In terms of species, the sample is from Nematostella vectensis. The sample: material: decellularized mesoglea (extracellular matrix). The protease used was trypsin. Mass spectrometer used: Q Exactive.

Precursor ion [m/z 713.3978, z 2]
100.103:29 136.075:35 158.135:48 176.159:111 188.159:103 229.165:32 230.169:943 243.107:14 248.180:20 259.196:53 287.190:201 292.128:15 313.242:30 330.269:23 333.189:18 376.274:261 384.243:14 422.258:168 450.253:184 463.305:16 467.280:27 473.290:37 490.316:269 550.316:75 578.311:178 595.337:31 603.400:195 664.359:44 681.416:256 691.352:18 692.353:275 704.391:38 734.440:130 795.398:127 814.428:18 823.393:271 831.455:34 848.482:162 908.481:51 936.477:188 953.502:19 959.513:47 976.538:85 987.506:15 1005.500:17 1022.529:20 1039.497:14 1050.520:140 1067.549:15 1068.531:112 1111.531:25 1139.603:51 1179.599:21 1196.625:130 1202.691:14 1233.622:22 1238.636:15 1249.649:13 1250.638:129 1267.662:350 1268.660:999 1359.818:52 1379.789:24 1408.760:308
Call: (+229.16)-GYQNMLNK(+229.16)
Estimated probability: 99%
Competing matches: nothing close
Calculated monoisotopic mass: 1424.7852 Da
Intensity explained: 58%
Bond coverage: 7 of 7
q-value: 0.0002
Protein match: EF-hand domain-containing protein (NEMVEDRAFT_v1g160849, A7RN85)
Location: 604-611
Taxon: Nematostella vectensis
Neutral mass: 1424.781 Da
Assigned peaks:
376.274  y1
490.316  y2
603.400  y3
734.440  y4
848.482  y5
976.538  y6
1139.603  y7
287.190  b1
450.253  b2
578.311  b3
692.353  b4
823.393  b5
936.477  b6
1050.520  b7
473.290  y2-NH3
831.455  y5-NH3
959.513  y6-NH3
259.196  a1
422.258  a2
550.316  a3
664.359  a4
795.398  a5
908.481  a6
1022.529  a7
704.391  parent-H2O++
243.107  int(QN)
292.128  int(YQ)
136.075  imm(Y)
230.169  tag ion